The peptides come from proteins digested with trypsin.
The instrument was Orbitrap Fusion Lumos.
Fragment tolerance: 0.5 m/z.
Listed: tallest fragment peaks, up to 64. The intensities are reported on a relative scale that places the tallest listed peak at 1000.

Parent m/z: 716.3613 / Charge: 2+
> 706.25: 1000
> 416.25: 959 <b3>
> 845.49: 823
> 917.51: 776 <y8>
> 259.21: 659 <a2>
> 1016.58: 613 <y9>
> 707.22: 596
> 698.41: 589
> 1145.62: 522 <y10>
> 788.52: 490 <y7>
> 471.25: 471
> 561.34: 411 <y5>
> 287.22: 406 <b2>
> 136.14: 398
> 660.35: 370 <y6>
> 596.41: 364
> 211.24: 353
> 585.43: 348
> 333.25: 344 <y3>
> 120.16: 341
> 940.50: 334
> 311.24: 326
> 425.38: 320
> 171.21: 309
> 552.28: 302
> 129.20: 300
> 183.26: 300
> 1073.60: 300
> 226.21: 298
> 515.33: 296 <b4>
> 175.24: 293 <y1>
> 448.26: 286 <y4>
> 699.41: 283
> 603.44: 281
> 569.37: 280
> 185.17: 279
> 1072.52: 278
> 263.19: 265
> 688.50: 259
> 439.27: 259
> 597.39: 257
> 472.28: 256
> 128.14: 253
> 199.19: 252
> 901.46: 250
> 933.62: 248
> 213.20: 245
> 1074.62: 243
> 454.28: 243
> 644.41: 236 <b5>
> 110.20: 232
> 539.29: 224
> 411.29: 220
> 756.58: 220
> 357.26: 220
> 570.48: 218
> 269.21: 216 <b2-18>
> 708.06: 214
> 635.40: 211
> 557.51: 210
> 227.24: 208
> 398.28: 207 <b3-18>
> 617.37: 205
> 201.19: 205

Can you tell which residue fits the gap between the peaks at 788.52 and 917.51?
Delta = 128.99; match: glutamate (E) (residue mass 129.04).

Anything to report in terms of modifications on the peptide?
Yes. Modification(s): an acetaldehyde adduct on the N-terminus and oxidation on M2.

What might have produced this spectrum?
(+26)-LM(ox)EVEQVLDSAR (prob. 0.85); anything else (prob. 0.15)

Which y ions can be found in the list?
y1, y3, y4, y5, y6, y7, y8, y9 and y10.

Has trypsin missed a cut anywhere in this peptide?
No missed sites.

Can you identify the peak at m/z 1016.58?
The m/z 1016.58 peak is y9, meaning the last 9 residues (VEQVLDSAR), charge 1+.